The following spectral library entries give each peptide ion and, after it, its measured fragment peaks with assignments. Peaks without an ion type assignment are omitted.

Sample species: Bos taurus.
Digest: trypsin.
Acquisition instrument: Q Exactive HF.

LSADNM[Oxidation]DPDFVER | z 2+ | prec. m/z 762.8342
175.119 756 y1
183.113 589 b2-H2O
201.124 570 b2
254.149 611 b3-H2O
304.163 630 y2
403.230 511 y3
550.301 475 y4
877.402 999 y7
1253.511 520 y10
Probability: 0.99

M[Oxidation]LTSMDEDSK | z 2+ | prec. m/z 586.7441
129.102 111 y1-H2O
147.113 114 y1
197.129 165 b2-CH4SO
233.132 999 a2
234.145 332 y2
261.127 427 b2
362.173 107 b3
554.744 248 p-CH4SO²⁺
593.236 131 y5
724.279 109 y6
811.317 310 y7
912.359 511 y8
Probability: 0.99

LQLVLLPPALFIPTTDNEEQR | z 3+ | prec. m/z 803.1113
171.113 58 internal PT-CO
175.119 119 y1
199.108 58 internal PT
213.160 65 internal LV
225.124 45 b2-NH3
242.150 177 b2
266.150 85 internal PPA
303.178 52 y2
355.234 113 b3
379.233 105 internal LPPA
429.252 54 internal PALF
526.302 135 internal PPALF
545.245 212 y9²⁺
567.383 76 b5
639.388 150 internal PPALFI
675.306 115 y5
680.468 172 b6
864.432 178 y15²⁺
945.610 80 b9
992.428 118 y8
1058.702 68 b10
1071.472 64 y9-H2O
1089.478 999 y9
1349.644 60 y11
Probability: 0.98